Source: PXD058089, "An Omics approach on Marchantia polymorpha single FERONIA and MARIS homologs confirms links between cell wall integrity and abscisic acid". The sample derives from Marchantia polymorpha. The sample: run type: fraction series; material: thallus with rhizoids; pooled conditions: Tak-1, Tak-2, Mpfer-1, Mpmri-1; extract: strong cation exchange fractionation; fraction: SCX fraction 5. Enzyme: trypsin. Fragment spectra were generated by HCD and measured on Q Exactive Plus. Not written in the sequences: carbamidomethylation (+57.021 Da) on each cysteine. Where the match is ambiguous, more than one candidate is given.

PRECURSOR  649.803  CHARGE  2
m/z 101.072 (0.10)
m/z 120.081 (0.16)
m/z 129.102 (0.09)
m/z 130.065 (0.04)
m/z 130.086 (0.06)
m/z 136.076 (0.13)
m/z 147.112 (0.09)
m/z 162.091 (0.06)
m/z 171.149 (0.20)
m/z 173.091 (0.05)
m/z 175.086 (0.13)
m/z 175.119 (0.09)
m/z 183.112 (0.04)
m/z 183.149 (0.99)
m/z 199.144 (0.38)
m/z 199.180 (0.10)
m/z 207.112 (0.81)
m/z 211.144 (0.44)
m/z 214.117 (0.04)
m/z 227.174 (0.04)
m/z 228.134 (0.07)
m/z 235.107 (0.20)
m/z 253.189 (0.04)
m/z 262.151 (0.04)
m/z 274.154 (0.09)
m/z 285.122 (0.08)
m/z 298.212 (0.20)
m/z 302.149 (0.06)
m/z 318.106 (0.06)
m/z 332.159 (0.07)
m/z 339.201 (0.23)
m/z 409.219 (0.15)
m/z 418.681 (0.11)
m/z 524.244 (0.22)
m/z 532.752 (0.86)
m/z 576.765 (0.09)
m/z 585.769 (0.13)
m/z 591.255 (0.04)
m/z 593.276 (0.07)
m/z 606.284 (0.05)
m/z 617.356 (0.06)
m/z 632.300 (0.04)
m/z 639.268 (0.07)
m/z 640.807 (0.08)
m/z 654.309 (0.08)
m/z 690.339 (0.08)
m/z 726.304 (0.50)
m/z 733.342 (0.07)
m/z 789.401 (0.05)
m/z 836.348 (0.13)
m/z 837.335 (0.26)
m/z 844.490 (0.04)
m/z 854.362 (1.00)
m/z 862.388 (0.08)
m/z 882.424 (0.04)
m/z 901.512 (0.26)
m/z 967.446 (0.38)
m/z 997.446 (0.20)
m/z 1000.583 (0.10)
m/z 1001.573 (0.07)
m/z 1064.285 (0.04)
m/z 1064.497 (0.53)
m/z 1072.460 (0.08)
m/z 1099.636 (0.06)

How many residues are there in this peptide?
It has 11 residues.

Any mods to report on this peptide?
No, nothing to report.

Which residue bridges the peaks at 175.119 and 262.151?
Observed difference: 87.032. Matching residue: serine (S). Residue mass: 87.032.

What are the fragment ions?
175.119 [y1]; 262.151 [y2]; 409.219 [y3]; 524.244 [y4]; 639.268 [y5]; 726.304 [y6]; 854.362 [y7]; 967.446 [y8]; 1064.497 [y9]; 532.752 [y9++]; 606.284 [y10++]; 235.107 [b2]; 332.159 [b3]; 836.348 [y7-H2O]; 837.335 [y7-NH3]; 418.681 [y7-H2O++]; 207.112 [a2]; 183.149 [int PI-CO]; 211.144 [int PI]; 339.201 [int PIQ]; 101.072 [Q immonium]; 120.081 [F immonium]

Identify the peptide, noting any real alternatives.
1) SFPIQSDDFSR 0.99